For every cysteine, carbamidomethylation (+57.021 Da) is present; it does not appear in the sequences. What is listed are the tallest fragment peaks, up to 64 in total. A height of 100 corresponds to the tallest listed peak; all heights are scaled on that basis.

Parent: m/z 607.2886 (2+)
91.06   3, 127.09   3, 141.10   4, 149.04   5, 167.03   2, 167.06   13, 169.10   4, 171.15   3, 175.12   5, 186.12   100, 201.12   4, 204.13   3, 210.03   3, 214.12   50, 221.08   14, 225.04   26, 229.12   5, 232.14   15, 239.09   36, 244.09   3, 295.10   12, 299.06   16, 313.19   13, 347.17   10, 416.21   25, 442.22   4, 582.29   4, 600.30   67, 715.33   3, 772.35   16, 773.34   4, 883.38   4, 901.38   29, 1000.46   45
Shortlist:
  NVVEGDPSPDGK (confidence 0.99)
Chemical formula: C50H80N14O21
Monoisotopic mass: 1212.5622 Da
Precursor error: +0.3 ppm
Bonds covered: 7 of 11
Source protein: Proline--tRNA ligase (proS, Q9I502)
Protein's organism: Pseudomonas aeruginosa
Annotated peaks: 186.12 [a(2)], 201.12 [VE-CO internal], 204.13 [y(2)], 214.12 [b(2)], 229.12 [VE internal], 313.19 [b(3)], 416.21 [y(4)], 582.29 [y(6)-H2O], 600.30 [y(6)], 715.33 [y(7)], 772.35 [y(8)], 883.38 [y(9)-H2O], 901.38 [y(9)], 1000.46 [y(10)]

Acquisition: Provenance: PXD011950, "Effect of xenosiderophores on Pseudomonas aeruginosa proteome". Source organism: Pseudomonas aeruginosa PAO1. Sample conditions: strain: PAO1; material: cell lysate; medium: iron-starvation medium. The peptides result from digestion with trypsin. Instrument: Q Exactive.